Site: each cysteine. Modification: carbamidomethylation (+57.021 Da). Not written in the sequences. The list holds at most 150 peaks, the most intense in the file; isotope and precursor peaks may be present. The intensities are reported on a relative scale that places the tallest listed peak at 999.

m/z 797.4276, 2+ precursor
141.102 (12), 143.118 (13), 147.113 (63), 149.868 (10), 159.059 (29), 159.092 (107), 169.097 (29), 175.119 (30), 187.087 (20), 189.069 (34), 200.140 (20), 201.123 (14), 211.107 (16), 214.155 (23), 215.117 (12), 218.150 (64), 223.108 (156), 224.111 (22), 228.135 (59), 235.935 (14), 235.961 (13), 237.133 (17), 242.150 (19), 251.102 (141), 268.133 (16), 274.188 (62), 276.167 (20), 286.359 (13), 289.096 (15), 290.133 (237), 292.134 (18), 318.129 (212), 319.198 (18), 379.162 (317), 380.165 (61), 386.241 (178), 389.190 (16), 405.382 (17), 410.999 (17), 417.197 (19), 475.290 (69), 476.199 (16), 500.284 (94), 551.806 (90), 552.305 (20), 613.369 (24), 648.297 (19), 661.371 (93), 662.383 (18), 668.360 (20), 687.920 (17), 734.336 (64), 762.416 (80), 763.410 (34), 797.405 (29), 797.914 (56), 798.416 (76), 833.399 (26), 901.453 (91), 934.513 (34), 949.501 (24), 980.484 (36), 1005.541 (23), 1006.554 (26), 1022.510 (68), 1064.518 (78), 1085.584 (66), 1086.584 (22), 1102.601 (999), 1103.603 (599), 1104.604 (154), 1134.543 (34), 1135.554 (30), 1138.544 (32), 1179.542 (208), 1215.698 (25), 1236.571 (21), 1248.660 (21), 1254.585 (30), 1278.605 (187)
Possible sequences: {"SYQIPAGTNGLFVAR": "fairly high, 90%"}
Molecular formula: C72H112N20O21
Calculated monoisotopic mass: 1592.8311 Da
Share of listed intensity explained: 47%
Backbone bonds with an ion: 6 of 14
Measured neutral mass: 1592.841 Da
Residues the ladder does not order: S1-Y2, G7-A14
Fragment annotation: 175.119 y1, 223.108 a2, 224.111 a2 M+1, 251.102 b2, 379.162 b3, 380.165 b3 M+1, 551.806 y11^2, 552.305 y11^2 M+1, 934.513 y9, 1005.541 y10, 1085.584 y11-NH3, 1086.584 y11-NH3 M+1, 1102.601 y11, 1103.603 y11 M+1, 1104.604 y11 M+2, 1215.698 y12
Probable co-eluting peptide: MWVDYCQLNPAAK, charge 2, m/z 798.37; its peaks: 147.113 y1, 218.150 y2, 318.129 b2, 386.241 y4, 417.197 b3, 500.284 y5, 613.369 y6, 901.453 y8, 1064.518 y9, 1179.542 y10

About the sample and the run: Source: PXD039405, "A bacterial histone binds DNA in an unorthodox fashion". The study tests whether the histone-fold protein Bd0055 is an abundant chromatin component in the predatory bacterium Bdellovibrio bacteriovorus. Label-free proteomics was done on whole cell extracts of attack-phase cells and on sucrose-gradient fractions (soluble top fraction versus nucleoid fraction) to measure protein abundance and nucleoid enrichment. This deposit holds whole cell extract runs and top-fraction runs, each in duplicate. Recorded for this sample: organism: Bdellovibrio bacteriovorus; material: cells; extract: whole cell extract; method: Q Exactive, HCD, 120 min gradient. The protease used was trypsin. The spectra were recorded with HCD fragmentation.